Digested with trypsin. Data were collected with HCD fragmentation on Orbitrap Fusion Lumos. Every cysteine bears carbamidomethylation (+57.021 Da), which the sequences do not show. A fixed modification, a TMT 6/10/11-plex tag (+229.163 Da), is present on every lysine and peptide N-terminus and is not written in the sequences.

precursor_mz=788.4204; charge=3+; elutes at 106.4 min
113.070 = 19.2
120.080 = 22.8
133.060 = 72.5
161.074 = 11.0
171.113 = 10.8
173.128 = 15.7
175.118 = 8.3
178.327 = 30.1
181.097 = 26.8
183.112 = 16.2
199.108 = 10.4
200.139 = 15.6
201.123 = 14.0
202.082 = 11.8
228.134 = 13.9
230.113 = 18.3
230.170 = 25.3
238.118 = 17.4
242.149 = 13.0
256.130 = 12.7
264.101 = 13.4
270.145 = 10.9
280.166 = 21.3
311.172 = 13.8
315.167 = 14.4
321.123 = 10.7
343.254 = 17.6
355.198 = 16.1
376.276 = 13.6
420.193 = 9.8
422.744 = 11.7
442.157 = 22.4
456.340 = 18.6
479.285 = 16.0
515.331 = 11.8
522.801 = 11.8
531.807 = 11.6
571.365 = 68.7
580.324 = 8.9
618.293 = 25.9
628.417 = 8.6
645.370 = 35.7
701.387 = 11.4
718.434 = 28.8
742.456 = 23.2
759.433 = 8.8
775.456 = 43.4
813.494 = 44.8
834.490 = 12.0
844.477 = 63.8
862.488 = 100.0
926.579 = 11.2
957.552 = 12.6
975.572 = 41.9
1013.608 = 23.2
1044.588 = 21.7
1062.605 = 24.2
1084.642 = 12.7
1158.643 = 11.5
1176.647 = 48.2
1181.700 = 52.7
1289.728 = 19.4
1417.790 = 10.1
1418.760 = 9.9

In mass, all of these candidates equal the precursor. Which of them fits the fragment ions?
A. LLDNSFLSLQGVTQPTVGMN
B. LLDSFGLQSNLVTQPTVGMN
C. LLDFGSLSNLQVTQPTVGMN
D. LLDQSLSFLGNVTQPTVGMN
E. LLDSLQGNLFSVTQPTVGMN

C.

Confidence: almost certain, 99%
Identified fragments: [(120.080, "immonium F"), (133.060, "y1"), (171.113, "internal-PT-28"), (173.128, "internal-SL-28"), (181.097, "internal-PT-18"), (183.112, "internal-SL-18"), (199.108, "internal-PT"), (200.139, "internal-NL-28"), (201.123, "internal-SL"), (202.082, "internal-SN"), (228.134, "internal-NL"), (230.113, "internal-TQ"), (230.170, "intact tag"), (242.149, "internal-LQ"), (264.101, "y2"), (315.167, "internal-LSN"), (321.123, "y3"), (343.254, "b1"), (355.198, "internal-PTVG"), (420.193, "y4"), (456.340, "b2"), (571.365, "b3"), (618.293, "y6"), (718.434, "b4"), (775.456, "b5"), (834.490, "a6"), (844.477, "b6-18"), (862.488, "b6"), (957.552, "b7-18"), (975.572, "b7"), (1044.588, "b8-18"), (1062.605, "b8"), (1158.643, "b9-18"), (1176.647, "b9"), (1289.728, "b10"), (1417.790, "b11")]